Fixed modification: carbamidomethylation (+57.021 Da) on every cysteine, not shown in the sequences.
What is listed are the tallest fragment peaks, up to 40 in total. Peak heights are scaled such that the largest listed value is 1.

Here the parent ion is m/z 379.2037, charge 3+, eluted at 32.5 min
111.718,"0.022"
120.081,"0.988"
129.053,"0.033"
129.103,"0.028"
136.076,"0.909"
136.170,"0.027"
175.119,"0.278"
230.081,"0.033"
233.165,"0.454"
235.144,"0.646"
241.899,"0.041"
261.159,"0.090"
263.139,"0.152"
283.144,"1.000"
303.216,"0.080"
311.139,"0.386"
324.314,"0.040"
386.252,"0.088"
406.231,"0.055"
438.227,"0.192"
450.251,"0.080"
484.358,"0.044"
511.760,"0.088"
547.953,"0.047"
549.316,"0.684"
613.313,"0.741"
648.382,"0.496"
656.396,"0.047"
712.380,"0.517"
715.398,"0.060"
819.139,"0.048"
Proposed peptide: IFYVYM[Oxidation]KR
How sure: 99%
Modified residues: oxidation on M6
Chemical formula: C55H82N12O12S
Error: -0.3 ppm
Share of listed intensity explained: 94%
From protein: Protein SSX2 (SSX2, Q16385)
Location: 46-53
Assigned peaks:
120.081: immonium F
136.076: immonium Y
175.119: y1
233.165: a2
235.144: int YV-CO
261.159: b2
263.139: int YV
283.144: int FY-CO
303.216: y2
311.139: int FY
386.252: y3-CH4SO
438.227: y6++
450.251: y3
511.760: y7++
549.316: y4-CH4SO
613.313: y4
648.382: y5-CH4SO
712.380: y5

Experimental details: Source species: Homo sapiens. Proteins were cut into peptides with trypsin. Fragmentation used: HCD.